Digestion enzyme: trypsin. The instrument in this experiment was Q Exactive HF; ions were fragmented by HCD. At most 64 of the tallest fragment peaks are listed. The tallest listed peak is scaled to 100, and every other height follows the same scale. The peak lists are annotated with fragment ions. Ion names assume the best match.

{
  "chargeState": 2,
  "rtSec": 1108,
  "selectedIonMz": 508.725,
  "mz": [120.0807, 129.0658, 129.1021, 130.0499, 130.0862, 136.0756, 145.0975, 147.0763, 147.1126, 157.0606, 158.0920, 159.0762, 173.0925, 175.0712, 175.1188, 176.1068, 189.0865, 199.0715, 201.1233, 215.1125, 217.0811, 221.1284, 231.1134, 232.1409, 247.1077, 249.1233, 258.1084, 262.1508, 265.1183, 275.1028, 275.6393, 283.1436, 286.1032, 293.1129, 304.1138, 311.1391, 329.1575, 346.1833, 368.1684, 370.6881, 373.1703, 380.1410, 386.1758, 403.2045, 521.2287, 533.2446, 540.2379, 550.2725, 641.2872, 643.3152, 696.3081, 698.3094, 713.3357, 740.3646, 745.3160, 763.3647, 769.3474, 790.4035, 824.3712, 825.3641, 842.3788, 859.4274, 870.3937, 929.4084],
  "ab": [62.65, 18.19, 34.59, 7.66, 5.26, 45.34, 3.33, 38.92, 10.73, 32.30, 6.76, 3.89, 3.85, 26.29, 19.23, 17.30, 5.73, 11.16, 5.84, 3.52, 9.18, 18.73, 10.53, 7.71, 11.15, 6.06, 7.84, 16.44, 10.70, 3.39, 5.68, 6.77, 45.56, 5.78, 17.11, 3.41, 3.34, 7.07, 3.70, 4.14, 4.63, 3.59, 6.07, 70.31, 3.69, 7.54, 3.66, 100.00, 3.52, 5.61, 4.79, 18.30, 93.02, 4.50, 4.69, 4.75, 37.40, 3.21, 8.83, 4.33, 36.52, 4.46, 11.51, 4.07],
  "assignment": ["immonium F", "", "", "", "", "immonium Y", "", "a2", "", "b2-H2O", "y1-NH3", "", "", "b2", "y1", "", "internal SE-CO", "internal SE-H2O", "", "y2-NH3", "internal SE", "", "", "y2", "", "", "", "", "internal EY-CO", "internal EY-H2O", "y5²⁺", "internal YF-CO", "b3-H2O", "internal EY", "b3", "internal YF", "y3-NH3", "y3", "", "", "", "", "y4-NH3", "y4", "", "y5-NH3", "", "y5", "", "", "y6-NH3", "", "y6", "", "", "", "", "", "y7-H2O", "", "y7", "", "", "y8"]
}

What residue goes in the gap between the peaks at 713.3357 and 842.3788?
Subtraction gives 129.0431, which matches the residue mass of glutamate (E) (129.0426).

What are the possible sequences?
SSEYFGNGR
ID confidence: 0.99

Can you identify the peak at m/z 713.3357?
The peak at m/z 713.3357 is assigned to y6, which represents the last 6 residues (YFGNGR), charge 1+.

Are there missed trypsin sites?
None present.

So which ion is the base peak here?
mz=550.2725; ion=y5; description=the last 5 residues (FGNGR), charge 1+